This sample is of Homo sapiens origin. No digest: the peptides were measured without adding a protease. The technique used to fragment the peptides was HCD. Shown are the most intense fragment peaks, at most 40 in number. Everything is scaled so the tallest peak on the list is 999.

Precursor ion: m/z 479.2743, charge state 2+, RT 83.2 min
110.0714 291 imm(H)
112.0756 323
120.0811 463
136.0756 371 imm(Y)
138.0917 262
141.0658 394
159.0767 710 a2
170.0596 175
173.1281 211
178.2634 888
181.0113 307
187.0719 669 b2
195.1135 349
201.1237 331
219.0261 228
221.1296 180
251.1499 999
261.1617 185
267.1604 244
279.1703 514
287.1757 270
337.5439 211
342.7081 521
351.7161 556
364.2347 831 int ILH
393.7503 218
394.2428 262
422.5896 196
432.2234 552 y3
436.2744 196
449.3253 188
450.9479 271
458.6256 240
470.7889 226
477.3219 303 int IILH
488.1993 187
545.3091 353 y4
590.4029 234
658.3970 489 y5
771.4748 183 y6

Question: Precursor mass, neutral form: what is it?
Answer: The expression (m/z − 1.00728) × 2 evaluates to 956.534 Da.

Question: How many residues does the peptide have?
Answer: Its length is 8 residues.

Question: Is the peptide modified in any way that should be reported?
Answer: Modifications to report: none.

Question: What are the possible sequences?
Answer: GEIILHLY (very high)

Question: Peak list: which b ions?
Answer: b2.